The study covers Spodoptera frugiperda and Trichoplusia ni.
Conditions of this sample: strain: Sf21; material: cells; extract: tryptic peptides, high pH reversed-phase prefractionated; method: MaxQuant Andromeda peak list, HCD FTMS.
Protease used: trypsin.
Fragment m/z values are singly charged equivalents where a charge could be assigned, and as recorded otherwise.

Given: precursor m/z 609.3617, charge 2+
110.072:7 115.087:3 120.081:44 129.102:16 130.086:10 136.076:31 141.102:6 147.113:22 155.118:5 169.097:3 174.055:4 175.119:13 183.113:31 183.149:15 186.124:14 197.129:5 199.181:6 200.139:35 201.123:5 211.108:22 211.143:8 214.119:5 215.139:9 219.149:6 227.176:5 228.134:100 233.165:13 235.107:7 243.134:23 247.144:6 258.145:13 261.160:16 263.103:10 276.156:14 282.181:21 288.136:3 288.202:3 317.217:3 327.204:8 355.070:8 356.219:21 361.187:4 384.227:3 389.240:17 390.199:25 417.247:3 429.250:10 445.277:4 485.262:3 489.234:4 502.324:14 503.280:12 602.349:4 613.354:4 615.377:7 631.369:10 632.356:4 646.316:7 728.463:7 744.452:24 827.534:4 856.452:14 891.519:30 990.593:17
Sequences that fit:
* LNVFLELLEK, probability 0.99
Mods: none
Molecular formula: C58H96N12O16
Precursor mass error: +1.7 ppm
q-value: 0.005
Order not shown by the fragments: L1-N2
Fragment ions: 120.081: immonium F | 129.102: y1-H2O | 130.086: y1-NH3 | 147.113: y1 | 186.124: int(NV-CO) | 199.181: int(LL-CO) | 200.139: a2 | 211.108: b2-NH3 | 214.119: int(NV) | 215.139: int(LE-CO) | 219.149: int(VF-CO) | 227.176: int(LL) | 228.134: b2 | 233.165: int(FL-CO) | 243.134: int(LE) | 247.144: int(VF) | 258.145: y2-H2O | 261.160: int(FL) | 276.156: y2 | 327.204: b3 | 356.219: int(LEL) | 361.187: int(NVF) | 389.240: y3 | 485.262: int(ELLE) | 502.324: y4 | 613.354: y5-H2O | 631.369: y5 | 744.452: y6 | 891.519: y7 | 990.593: y8